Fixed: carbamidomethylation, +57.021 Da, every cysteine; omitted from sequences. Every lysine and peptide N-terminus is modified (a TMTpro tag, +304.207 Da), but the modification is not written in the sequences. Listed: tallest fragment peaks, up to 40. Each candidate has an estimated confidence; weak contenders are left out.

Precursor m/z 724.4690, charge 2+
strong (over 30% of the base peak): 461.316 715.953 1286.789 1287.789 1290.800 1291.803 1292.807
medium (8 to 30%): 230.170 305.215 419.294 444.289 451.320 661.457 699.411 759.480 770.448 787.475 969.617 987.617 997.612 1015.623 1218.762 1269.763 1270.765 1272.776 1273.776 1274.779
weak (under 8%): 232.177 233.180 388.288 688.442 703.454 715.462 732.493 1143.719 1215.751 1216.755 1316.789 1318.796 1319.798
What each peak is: 451.320: y1 +K, 661.457: y3 +PI, 732.493: y4 +A, 987.617: y7 +PSA, 461.316: b1 +R, 787.475: b5, 997.612: b7 +PI, 699.411: b4-17, 770.448: b5-17, 759.480: a5, 969.617: a7, 715.462: prec-18^2+, 715.953: prec-17^2+, 305.215: whole tag
Proposed sequence: RPSAAPIK (high)
Modified residues: only the fixed ones | Protein match: Cytoskeleton-associated protein 5 (CKAP5, Q14008) | Protein's organism: Homo sapiens | Precursor neutral mass: 1446.923 Da | Residues whose order the peaks leave open: P2-A4, P6-I7

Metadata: Sample details: organism: Homo sapiens; influenza A virus; strain: A549; material: cells; fraction: F13. Protein digestion was performed with trypsin. Fragmentation mode: HCD.